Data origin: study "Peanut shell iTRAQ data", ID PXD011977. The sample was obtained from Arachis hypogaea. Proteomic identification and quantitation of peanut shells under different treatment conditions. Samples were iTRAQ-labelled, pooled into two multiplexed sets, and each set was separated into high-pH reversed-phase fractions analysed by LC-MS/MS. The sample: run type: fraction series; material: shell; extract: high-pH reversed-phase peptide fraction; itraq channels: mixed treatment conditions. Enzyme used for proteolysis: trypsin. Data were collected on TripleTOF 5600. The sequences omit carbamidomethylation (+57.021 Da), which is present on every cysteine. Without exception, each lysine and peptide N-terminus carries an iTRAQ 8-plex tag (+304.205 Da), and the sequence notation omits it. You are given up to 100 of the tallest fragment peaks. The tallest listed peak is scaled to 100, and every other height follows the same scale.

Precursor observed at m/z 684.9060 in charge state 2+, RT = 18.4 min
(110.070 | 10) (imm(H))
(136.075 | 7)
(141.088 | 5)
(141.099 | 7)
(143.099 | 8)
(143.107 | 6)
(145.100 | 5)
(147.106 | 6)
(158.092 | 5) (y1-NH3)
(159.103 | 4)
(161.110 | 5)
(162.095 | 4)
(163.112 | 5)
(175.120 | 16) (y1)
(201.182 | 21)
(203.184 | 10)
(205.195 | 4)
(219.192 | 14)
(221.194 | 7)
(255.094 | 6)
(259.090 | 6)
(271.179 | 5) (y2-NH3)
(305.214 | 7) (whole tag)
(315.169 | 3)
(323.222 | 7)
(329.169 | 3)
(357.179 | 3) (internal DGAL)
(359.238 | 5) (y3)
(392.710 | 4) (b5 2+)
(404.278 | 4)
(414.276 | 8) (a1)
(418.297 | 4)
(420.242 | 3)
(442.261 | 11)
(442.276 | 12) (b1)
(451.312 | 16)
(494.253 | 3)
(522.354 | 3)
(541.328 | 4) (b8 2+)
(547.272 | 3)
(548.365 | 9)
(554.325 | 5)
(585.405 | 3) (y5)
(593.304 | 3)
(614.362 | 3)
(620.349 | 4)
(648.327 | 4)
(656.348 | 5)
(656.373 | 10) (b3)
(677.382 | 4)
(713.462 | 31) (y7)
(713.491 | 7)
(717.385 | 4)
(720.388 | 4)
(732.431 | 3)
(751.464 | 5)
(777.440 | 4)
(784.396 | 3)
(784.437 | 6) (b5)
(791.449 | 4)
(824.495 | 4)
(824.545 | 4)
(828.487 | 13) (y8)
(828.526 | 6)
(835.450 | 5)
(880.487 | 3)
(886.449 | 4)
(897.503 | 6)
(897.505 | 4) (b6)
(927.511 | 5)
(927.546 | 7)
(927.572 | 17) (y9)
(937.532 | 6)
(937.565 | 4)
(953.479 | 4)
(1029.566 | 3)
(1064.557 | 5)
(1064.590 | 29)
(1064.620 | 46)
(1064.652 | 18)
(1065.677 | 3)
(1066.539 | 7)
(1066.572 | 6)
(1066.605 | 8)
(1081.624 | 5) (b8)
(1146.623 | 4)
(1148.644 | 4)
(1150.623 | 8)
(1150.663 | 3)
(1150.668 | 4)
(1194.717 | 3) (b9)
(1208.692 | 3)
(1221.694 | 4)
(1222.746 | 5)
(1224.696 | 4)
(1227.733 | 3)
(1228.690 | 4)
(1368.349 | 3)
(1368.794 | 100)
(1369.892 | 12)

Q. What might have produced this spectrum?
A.
1) HVDGALLALR - confident

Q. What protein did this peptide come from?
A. RRM domain-containing protein (Ahy_A03g014797, A0A445DYM4), residues 128 to 137 (other genes whose proteins hold it: 1).

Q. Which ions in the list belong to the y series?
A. y1, y3, y5, y7, y8 and y9.

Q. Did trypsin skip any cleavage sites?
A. The peptide contains none.

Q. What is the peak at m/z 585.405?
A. The ion y5 accounts for m/z 585.405: the last 5 residues (LLALR), charge 1+.